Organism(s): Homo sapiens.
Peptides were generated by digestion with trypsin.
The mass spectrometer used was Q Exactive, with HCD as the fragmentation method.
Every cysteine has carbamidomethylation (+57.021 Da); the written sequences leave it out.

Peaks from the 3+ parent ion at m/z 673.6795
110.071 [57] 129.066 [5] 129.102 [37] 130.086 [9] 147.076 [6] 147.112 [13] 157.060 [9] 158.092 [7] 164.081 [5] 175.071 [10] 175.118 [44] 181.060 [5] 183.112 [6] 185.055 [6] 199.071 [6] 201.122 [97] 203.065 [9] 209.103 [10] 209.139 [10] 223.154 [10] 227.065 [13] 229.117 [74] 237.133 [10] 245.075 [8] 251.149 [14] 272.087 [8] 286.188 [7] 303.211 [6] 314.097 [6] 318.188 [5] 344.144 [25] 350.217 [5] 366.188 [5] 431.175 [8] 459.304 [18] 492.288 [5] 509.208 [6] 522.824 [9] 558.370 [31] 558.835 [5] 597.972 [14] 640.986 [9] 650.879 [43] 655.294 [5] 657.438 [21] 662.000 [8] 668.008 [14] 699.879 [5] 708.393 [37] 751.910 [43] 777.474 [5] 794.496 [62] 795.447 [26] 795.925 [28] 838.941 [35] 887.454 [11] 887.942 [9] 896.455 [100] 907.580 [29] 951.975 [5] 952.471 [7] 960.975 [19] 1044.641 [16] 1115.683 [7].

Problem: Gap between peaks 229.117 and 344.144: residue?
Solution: Gap of 115.027 observed, consistent with residue mass 115.027 for aspartate (D).

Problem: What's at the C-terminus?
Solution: It is arginine (R).

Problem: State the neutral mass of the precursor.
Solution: 2018.017 Da, where the mass equals 3 times (m/z − 1.00728).

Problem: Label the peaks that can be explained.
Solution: 175.12 y1 +R, 303.21 y2 +K, 459.30 y4 +GV, 558.37 y5 +V, 657.44 y6 +V, 794.50 y7 +H, 907.58 y8 +I, 1044.64 y9 +H, 522.82 y9^2+, 1115.68 y10 +A, 650.88 y12^2+ +GQ, 229.12 b2 +VE, 344.14 b3 +D, 431.18 b4 +S, 158.09 y1-NH3, 286.19 y2-NH3, 777.47 y7-NH3, 887.45 y17-NH3^2+, 951.98 y18-NH3^2+, 201.12 a2, 668.01 p-NH3^3+, 147.08 SS-CO internal, 157.06 SS-H2O internal, 175.07 SS internal, 185.06 DS-H2O internal, 203.07 DS internal, 209.10 AH internal, 209.14 HV-CO internal, 223.15 HI-CO internal, 227.07 ED-H2O internal, 237.13 HV internal, 245.08 ED internal, 251.15 HI internal, 350.22 IHV internal, 110.07 H immonium, 952.47 y18-NH3^2+ M+1

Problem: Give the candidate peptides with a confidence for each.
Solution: VEDSSSNGQAHIHVVGVKR 99%

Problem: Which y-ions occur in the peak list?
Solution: y1, y2, y4, y5, y6, y7, y8, y9, y10 and y12.